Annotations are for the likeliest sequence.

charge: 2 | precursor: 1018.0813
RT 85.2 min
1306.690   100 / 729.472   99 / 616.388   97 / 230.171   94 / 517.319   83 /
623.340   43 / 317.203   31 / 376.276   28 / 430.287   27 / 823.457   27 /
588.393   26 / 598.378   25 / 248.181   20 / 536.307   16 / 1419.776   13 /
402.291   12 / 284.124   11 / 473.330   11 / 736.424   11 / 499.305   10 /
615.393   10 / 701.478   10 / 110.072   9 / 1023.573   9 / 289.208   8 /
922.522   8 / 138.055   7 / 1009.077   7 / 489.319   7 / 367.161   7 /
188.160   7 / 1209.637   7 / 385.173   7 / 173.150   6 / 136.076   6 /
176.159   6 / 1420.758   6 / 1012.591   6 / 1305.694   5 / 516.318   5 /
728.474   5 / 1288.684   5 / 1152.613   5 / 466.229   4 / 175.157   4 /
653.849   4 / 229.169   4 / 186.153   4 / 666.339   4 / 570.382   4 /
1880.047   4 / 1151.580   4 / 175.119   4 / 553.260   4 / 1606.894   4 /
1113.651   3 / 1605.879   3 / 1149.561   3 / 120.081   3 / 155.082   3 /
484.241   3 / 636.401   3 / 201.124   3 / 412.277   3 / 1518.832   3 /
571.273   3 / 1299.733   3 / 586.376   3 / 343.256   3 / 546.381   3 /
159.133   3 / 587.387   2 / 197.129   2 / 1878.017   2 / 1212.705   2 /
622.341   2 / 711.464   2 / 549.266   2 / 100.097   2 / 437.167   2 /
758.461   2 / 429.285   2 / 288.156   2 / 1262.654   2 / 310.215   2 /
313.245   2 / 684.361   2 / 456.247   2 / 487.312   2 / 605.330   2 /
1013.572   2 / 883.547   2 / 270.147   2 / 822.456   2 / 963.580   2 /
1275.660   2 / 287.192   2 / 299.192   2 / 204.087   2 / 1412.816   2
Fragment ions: {"155.082": "int. PG", "201.124": "int. LS", "230.171": "whole tag", "270.147": "int. TVS-H2O", "284.124": "int. PGE", "288.156": "int. TVS", "289.208": "a1", "310.215": "int. VIP", "317.203": "b1", "376.276": "y1", "385.173": "int. PGET", "402.291": "a2", "412.277": "b2-H2O", "430.287": "b2", "484.241": "int. PGETV", "499.305": "b3-H2O", "517.319": "b3", "536.307": "y2", "571.273": "int. PGETVS", "588.393": "a4", "598.378": "b4-H2O", "605.330": "y3-H2O", "616.388": "b4", "623.340": "y3", "653.849": "y10++", "701.478": "a5", "711.464": "b5-H2O", "729.472": "b5", "736.424": "y4", "823.457": "y5", "883.547": "b7", "922.522": "y6", "1009.077": "p-H2O++", "1012.591": "b8", "1023.573": "y7", "1152.613": "y8", "1209.637": "y9", "1212.705": "b10", "1288.684": "y10-H2O", "1299.733": "b11", "1306.690": "y10", "1412.816": "b12", "1419.776": "y11", "1518.832": "y12", "1605.879": "y13", "1606.894": "y13 iso1"}
Best hit: (tmt)-SLSVIPGETVSISC(cam)K(tmt)
Reliability: almost certain, 99%
Mods: a TMT 6/10/11-plex tag on the N-terminus, carbamidomethylation on C14 and a TMT 6/10/11-plex tag on K15 | Formula: C83[13C]8H157N19[15N]2O28S | Monoisotopic mass: 2034.1437 Da | Precursor error: +2.1 ppm | Share of listed intensity explained: 80% | Bond coverage: 14 of 14 | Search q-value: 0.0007 | Measured neutral mass: 2034.148 Da | Specificity: one end was not made by the enzyme | Stretches of unproven order: none

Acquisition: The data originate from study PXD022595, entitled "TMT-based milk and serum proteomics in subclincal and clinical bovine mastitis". Sample source (organism): Bos taurus. Protein cleavage by trypsin. Note that the instrument was Q Exactive.